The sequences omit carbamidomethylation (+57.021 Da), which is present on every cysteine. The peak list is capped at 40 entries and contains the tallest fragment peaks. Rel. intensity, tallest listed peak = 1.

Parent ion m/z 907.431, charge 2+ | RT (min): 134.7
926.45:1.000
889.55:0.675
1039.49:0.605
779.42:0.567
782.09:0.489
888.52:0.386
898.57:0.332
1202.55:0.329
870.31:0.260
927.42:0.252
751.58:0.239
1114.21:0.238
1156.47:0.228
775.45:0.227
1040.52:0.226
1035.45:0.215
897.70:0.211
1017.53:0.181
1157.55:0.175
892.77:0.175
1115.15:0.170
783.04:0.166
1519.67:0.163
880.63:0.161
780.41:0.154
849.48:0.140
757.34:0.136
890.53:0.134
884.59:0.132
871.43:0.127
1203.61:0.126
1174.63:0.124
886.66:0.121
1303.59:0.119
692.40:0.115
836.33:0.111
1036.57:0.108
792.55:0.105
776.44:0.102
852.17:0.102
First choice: FFTDTYIFSTDEISK (0.99)
Mods: none; Molecular formula: C85H120N16O28; Cleavages seen: 7 of 14; Residues the ladder does not order: T3-D4, T10-K15
Fragment ions: 926.45 -> y8, 1039.49 -> y9, 779.42 -> y7, 888.52 -> b7, 898.57 -> p-18^2, 1202.55 -> y10, 870.31 -> b7-18, 927.42 -> y8 M+1, 775.45 -> b6, 1040.52 -> y9 M+1, 1035.45 -> b8, 1017.53 -> b8-18, 1519.67 -> y13, 780.41 -> y7 M+1, 757.34 -> b6-18, 871.43 -> b7-18 M+1, 1203.61 -> y10 M+1, 1303.59 -> y11, 692.40 -> y6, 1036.57 -> b8 M+1, 776.44 -> b6 M+1

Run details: Sample organism: Magallana gigas. Recorded for this sample: material: gill mitochondria; extract: phosphoprotein-enriched mitochondrial proteins. The peptides come from proteins digested with trypsin. The experiment used CID for fragmentation. Expect fragment mass errors of up to 0.5 m/z.